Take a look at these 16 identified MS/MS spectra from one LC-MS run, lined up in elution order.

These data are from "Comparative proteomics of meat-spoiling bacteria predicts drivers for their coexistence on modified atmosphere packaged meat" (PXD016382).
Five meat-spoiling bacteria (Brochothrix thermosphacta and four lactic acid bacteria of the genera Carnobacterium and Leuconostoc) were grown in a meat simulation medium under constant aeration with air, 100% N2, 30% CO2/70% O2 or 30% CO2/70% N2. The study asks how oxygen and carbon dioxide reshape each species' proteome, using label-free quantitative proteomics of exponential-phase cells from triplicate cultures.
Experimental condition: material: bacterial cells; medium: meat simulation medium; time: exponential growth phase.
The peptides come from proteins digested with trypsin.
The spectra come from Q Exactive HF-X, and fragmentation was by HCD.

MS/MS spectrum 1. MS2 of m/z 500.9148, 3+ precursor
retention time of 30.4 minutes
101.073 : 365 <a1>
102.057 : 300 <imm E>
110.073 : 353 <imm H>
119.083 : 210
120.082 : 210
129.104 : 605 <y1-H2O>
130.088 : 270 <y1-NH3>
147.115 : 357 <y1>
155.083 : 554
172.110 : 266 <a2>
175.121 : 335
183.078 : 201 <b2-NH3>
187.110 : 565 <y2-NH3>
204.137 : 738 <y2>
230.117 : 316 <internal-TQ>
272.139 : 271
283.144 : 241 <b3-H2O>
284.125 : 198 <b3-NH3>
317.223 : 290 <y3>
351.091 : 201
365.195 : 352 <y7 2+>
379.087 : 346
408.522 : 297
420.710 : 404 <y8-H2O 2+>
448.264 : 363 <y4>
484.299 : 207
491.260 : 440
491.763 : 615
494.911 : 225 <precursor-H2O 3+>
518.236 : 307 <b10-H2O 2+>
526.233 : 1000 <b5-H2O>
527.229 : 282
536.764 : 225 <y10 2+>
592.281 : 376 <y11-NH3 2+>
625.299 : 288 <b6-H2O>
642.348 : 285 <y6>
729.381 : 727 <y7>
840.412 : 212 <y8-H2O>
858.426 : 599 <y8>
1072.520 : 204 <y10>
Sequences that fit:
1) QATQDVESGHMIGK [0.99]
Explained intensity: 73%

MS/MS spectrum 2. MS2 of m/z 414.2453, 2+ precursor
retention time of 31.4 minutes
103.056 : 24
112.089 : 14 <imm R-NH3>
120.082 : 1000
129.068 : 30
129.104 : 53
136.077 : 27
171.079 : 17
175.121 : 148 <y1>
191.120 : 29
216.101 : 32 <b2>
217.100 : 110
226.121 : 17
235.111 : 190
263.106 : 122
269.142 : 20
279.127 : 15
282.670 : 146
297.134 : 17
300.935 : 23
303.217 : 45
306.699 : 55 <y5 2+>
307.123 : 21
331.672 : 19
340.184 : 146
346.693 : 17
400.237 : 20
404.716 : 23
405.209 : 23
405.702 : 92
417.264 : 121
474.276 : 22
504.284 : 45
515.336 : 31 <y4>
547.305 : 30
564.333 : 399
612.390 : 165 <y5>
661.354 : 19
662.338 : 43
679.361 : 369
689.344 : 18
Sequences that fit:
1) TNPNIIR [0.90]
Explained intensity: 12%

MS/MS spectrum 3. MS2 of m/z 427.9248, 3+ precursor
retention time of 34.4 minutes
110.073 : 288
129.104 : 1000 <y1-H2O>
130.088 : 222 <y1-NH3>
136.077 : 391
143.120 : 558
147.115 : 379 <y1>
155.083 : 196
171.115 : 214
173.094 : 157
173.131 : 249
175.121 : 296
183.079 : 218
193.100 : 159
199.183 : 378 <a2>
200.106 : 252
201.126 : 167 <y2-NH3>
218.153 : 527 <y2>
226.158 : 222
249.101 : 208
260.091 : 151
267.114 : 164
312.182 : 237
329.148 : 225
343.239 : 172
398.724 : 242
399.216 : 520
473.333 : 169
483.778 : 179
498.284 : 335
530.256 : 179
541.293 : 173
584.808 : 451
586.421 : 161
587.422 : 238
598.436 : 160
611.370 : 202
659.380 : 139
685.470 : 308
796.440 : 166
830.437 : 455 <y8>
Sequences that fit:
1) LLPKPETVDAAK [0.90]
Explained intensity: 28%

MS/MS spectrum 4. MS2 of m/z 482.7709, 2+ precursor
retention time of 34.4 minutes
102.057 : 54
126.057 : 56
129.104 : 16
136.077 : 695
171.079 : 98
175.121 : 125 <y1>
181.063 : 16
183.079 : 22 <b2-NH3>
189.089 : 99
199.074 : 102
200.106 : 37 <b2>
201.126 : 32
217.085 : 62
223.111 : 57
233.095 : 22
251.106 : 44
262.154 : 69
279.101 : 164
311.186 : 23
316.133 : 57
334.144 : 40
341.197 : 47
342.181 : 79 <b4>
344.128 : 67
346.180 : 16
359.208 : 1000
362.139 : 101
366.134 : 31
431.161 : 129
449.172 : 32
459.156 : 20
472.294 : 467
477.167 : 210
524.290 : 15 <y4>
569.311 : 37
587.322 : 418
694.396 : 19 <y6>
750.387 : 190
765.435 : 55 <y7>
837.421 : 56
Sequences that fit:
1) AQAAVTFTR [0.90]
Explained intensity: 7%
Likely co-fragmented peptide: ESYDLPSR (2+, m/z 483.74): 217.085 is b2, 262.154 is y2, 359.208 is y3, 472.294 is y4, 587.322 is y5, 750.387 is y6, 837.421 is y7

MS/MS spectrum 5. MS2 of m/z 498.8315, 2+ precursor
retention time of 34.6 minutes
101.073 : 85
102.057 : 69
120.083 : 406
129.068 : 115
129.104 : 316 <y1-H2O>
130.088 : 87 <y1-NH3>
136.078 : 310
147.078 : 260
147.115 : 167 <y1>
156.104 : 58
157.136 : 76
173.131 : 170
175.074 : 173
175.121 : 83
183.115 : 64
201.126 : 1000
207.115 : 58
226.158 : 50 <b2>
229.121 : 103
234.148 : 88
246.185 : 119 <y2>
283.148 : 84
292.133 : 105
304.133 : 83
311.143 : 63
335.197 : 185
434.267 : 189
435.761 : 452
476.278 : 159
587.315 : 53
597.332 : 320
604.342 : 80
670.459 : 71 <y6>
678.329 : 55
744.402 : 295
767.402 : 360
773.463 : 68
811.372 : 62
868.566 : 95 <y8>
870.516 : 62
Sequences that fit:
1) KPTPITIVK [0.90]
Explained intensity: 13%

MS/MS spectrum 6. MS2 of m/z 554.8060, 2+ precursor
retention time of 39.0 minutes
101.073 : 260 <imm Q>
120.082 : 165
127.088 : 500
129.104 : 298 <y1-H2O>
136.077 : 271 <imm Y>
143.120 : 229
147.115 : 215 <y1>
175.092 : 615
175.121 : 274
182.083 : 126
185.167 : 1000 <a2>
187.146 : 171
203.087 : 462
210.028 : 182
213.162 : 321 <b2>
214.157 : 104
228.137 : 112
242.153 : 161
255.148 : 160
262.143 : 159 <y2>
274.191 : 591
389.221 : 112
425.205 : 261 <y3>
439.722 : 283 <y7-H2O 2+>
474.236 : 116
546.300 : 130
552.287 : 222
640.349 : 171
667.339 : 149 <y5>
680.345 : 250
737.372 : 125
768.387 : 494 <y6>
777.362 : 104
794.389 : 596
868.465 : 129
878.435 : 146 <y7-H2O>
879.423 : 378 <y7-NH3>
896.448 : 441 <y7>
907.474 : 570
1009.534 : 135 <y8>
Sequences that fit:
1) VLQTLEYDK [0.99]
Explained intensity: 43%

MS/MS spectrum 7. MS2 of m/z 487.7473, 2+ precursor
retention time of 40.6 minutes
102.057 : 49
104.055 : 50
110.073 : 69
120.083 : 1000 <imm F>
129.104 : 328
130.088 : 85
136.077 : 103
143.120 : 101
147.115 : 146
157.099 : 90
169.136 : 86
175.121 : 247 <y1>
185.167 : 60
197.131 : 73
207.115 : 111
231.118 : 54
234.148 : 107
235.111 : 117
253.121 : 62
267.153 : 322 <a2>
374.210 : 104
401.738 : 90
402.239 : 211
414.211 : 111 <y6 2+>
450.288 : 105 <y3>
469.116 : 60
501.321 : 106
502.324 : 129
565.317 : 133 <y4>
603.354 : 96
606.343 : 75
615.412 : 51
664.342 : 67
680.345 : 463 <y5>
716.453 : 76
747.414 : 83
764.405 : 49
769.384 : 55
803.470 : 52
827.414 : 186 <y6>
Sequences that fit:
1) FFDDFKR [0.99]
Explained intensity: 46%

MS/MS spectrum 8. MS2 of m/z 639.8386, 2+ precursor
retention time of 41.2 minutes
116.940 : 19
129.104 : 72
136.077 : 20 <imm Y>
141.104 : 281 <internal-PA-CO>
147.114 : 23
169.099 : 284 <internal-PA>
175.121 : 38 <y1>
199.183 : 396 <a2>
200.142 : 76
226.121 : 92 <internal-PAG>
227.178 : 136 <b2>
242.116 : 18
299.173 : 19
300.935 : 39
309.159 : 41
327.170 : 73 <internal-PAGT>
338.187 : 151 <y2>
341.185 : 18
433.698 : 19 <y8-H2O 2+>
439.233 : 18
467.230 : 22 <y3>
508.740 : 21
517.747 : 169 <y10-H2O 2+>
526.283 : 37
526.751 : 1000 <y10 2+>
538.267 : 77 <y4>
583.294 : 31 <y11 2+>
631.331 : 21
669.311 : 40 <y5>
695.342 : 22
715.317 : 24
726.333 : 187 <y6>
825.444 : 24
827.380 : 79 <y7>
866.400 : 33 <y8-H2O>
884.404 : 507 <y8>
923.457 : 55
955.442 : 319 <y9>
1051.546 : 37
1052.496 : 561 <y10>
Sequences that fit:
1) IIPAGTGMAEYR [0.99]
Explained intensity: 89%

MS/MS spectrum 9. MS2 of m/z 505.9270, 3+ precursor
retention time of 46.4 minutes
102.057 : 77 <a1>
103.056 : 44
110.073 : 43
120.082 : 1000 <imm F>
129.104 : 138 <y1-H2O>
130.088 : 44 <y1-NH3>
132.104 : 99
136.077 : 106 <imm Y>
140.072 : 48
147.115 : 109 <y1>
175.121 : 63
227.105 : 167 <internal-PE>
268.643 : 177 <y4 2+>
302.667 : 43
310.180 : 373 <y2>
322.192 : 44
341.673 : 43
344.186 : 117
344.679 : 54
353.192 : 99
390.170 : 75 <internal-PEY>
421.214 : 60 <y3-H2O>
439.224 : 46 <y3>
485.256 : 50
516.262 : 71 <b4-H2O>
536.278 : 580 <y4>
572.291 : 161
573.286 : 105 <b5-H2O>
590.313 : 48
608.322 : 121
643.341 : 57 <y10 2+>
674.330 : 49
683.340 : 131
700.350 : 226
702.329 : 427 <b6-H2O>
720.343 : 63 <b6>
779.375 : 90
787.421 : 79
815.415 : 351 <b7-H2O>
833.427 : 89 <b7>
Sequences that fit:
1) ETFRGELFPEYK [0.99]
Explained intensity: 71%
Likely co-fragmented peptide: GVHVNTPIQSYFR (3+, m/z 506.61): 175.121 is y1, 322.192 is y2, 485.256 is y3, 572.291 is y4, 608.322 is b6, 700.350 is y5

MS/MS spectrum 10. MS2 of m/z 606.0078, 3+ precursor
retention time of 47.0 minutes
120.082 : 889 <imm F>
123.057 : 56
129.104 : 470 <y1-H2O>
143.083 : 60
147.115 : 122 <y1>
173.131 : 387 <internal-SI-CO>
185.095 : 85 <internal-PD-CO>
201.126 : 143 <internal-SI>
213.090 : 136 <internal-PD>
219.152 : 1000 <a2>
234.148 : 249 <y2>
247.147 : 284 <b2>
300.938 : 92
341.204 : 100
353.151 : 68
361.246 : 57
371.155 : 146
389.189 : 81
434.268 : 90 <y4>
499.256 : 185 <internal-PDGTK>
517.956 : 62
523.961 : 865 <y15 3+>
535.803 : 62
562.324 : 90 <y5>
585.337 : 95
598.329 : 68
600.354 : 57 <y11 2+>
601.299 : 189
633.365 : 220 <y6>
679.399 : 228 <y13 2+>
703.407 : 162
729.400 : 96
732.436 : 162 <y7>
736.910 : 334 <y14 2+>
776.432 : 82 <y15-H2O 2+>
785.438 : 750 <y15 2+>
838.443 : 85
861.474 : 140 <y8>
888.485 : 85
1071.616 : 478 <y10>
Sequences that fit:
1) VFPDGTKPIEVAQSISK [0.99]
Explained intensity: 83%

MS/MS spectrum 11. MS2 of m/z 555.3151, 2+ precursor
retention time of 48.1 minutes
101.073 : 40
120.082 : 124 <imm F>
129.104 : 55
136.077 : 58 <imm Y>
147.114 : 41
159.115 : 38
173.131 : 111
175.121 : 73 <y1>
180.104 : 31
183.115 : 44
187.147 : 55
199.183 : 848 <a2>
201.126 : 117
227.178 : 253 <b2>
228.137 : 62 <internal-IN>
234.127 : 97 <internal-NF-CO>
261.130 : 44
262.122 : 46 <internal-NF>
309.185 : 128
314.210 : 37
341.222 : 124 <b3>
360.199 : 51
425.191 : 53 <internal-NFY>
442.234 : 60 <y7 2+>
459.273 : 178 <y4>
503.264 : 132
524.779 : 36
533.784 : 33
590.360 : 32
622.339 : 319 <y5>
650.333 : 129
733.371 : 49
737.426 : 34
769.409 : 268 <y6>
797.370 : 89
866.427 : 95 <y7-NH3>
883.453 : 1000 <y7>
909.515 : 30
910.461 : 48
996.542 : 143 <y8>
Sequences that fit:
1) IINFYVNAR [0.99]
Explained intensity: 73%

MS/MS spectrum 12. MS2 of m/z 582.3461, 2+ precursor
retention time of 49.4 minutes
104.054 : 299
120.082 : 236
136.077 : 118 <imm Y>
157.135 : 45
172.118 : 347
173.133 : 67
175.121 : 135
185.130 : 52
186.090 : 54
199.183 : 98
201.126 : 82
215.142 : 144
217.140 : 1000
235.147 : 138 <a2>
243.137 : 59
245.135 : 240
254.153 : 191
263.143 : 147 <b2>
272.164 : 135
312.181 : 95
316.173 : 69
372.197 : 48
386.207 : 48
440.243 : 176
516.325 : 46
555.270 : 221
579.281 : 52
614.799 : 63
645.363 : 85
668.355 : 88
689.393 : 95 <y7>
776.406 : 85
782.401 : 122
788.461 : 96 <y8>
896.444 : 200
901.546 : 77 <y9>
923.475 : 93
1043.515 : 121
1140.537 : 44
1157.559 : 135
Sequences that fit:
1) VYIVSGLEVGK [0.90]
Explained intensity: 12%

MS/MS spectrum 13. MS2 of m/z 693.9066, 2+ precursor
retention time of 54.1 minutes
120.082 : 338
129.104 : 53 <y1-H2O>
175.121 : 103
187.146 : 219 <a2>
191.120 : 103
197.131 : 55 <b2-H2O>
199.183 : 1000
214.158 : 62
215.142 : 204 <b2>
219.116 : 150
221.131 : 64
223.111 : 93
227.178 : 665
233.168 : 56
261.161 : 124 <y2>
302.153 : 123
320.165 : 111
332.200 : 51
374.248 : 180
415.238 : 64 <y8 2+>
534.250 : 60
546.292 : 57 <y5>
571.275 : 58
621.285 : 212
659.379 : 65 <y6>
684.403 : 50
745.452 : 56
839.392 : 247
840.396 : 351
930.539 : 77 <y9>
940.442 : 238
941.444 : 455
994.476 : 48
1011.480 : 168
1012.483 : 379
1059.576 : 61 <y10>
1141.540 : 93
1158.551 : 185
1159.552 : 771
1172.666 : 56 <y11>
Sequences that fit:
1) TLLETAVIAVDNK [0.90]
Explained intensity: 14%
Likely co-fragmented peptide: IIFATFASNMNR (2+, m/z 692.87): 175.121 is y1, 227.178 is b2, 374.248 is b3, 534.250 is y4, 621.285 is y5, 839.392 is y7, 940.442 is y8, 1011.480 is y9, 1158.551 is y10

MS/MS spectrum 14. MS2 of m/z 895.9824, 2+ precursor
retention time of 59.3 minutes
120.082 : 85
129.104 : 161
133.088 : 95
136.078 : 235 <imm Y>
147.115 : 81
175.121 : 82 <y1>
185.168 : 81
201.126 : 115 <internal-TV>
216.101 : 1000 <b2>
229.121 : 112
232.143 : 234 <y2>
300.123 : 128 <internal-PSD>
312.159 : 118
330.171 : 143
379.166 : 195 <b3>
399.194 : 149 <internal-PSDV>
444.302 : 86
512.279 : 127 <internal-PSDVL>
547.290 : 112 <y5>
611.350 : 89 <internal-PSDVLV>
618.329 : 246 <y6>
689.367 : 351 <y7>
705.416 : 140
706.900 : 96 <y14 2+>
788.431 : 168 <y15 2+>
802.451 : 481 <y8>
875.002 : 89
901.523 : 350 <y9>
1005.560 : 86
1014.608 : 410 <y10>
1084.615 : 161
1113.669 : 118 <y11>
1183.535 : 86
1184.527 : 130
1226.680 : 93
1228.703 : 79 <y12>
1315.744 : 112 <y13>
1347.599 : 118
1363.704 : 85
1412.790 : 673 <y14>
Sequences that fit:
1) TNYPSDVLVLAATVDGR [0.99]
Explained intensity: 74%

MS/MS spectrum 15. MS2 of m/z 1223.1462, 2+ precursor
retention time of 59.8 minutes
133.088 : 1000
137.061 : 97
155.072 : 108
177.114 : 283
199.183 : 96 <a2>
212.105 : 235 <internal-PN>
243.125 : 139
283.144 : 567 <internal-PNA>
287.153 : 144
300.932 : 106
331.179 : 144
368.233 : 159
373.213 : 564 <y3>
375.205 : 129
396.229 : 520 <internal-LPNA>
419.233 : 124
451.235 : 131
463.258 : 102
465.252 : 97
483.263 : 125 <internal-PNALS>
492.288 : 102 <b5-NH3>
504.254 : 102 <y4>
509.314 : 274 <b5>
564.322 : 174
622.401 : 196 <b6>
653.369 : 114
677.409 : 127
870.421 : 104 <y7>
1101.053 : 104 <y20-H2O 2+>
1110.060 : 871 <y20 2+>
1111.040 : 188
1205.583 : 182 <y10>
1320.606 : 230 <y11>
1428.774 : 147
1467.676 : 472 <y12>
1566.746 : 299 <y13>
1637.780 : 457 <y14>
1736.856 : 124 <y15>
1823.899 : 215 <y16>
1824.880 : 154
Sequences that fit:
1) LLPNALSVAVFDTSFHQTMPEK [0.99]
Explained intensity: 61%

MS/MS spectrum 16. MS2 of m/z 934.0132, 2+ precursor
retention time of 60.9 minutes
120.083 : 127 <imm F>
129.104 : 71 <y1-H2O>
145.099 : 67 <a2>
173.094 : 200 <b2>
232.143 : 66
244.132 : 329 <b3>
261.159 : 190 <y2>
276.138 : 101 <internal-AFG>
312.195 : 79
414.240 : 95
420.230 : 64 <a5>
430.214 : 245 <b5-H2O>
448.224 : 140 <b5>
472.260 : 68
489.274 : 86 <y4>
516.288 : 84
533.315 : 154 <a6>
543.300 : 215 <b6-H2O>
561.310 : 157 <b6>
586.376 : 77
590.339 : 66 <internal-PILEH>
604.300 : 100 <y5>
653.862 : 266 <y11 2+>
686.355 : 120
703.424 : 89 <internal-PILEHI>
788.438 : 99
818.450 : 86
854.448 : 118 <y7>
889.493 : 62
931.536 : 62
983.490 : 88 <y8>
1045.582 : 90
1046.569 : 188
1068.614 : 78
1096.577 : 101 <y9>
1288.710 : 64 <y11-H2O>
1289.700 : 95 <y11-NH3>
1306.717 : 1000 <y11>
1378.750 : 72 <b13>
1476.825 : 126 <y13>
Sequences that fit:
1) TAAFGLPILEHIDLDNK [0.99]
Explained intensity: 78%